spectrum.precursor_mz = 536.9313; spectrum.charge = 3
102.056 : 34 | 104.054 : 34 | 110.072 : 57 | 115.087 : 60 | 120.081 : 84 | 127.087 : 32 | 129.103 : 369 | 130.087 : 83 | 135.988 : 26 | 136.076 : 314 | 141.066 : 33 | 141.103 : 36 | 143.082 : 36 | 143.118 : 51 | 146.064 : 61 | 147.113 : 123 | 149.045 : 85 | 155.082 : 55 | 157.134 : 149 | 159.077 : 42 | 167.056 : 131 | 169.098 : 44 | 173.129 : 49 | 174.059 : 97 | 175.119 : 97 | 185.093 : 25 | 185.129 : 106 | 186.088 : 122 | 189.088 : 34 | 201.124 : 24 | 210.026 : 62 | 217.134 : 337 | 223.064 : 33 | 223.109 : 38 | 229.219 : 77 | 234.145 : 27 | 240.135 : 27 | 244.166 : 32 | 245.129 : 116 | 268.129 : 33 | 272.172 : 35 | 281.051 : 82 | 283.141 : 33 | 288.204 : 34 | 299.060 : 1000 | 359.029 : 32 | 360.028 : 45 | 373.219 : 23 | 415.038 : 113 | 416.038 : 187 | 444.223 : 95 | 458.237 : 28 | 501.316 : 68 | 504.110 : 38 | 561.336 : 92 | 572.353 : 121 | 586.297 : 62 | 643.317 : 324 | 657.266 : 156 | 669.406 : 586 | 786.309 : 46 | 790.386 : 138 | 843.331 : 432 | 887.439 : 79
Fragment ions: 175.119 = y1; 272.172 = y2; 373.219 = y3; 501.316 = y4; 572.353 = y5; 669.406 = y6; 174.059 = b1; 657.266 = b5; 786.309 = b6; 843.331 = b7; 146.064 = a1; 102.056 = immonium E; 104.054 = immonium M
Sequence: (ac)-MDRPDEGPPAKTPR
Reliability: almost certain
Chemical formula: C67H109N21O23S; Error: -0.3 ppm; Intensity explained: 25%; Bonds covered: 10 of 13; Protein: Testis-specific Y-encoded-like protein 2 (Tspyl2, Q7TQI8); Residues: 1-14; Species: Mus musculus; Order not fixed by the main ion series: D2-D5

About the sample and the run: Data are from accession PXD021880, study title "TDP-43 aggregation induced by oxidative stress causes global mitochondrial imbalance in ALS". The sample was obtained from Mus musculus. Cleaved with trypsin. Run on Q Exactive HF. Fragments with a clear isotope pattern were recalculated as singly charged ions.